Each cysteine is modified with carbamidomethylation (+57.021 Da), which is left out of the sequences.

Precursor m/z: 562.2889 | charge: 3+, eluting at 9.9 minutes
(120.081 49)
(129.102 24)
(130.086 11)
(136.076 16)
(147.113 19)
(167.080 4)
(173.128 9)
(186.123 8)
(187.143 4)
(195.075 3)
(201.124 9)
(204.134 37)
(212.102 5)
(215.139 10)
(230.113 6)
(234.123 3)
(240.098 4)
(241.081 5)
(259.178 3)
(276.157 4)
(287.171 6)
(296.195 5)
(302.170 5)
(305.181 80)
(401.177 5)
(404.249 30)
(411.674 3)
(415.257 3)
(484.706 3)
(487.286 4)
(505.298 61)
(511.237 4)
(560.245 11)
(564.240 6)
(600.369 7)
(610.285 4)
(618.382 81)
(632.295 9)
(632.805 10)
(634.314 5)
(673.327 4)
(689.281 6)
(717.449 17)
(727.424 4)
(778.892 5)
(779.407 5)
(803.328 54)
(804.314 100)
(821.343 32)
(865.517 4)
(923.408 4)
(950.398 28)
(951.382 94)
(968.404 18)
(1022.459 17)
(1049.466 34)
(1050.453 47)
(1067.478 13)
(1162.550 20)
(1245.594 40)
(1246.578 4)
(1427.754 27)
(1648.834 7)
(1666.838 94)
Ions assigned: y1 +K = 147.113 | y2 +G = 204.134 | y3 +T = 305.181 | y4 +V = 404.249 | y5 +T = 505.298 | y6 +L = 618.382 | y7 +V = 717.449 | y12 = 1427.754 | y13 2+ +E = 778.892 | b6 = 821.343 | b7 +F = 968.404 | b7 2+ = 484.706 | b8 +V = 1067.478 | y1-H2O = 129.102 | y1-NH3 = 130.086 | y2-H2O = 186.123 | y3-H2O = 287.171 | y5-H2O = 487.286 | y6-H2O = 600.369 | b2-H2O = 240.098 | b2-NH3 = 241.081 | b4-NH3 = 560.245 | b5-NH3 = 689.281 | b6-H2O = 803.328 | b6-NH3 = 804.314 | b7-H2O = 950.398 | b7-NH3 = 951.382 | b8-H2O = 1049.466 | b8-NH3 = 1050.453 | b9-H2O = 1162.550 | b10-H2O 2+ = 632.295 | a2 = 230.113 | internal TV-CO = 173.128 | internal LT-CO = 187.143 | internal TV = 201.124 | internal LT = 215.139 | internal TVT = 302.170 | internal RED = 401.177 | internal LTVT = 415.257 | internal YRED = 564.240 | imm. F = 120.081 | imm. Y = 136.076
Interpretation: QEYREDFVLTVTGK
Reliability: almost certain, 99%
PTMs: none
Molecular formula: C75H117N19O25
Calculated mass: 1683.8468 Da
Precursor mass error: -1.1 ppm
Intensity explained: 81%
Bond coverage: 10 of 13
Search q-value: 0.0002

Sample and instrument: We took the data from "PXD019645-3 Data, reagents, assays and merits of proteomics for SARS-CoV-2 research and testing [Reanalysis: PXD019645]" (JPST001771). The sample: material: cells. Protein digestion was performed with trypsin. The instrument in this experiment was Orbitrap Fusion Lumos.